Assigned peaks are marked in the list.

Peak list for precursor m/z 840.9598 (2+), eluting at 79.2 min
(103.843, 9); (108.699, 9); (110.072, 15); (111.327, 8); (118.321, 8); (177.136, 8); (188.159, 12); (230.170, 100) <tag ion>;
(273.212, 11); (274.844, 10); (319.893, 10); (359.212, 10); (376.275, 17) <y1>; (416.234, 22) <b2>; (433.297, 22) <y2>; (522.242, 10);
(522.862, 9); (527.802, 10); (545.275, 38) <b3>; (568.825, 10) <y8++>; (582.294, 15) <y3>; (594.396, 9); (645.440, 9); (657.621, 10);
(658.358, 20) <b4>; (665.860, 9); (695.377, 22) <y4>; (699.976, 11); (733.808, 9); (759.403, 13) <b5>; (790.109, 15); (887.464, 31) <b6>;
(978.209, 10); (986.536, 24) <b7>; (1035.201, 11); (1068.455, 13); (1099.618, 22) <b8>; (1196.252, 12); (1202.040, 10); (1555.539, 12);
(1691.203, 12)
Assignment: (+229.16)-GEELTQVLC(+45.99)GK(+229.16)
Posterior probability: 99%
Mods: a TMT 6/10/11-plex tag on the N-terminus, methylthio (MMTS) blocking on C9 and a TMT 6/10/11-plex tag on K11; Mass error: +3.5 ppm; Intensity explained: 55%; Protein's organism: Oryctolagus cuniculus

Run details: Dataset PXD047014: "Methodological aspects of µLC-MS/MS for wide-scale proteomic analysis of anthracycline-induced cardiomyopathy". Sample: Oryctolagus cuniculus. Experimental condition: strain: New Zealand White; material: left ventricular myocardium; tmt channels: daunorubicin-treated and saline control, 3 animals each. Proteins were cut into peptides with trypsin. Acquisition: HCD on Q Exactive.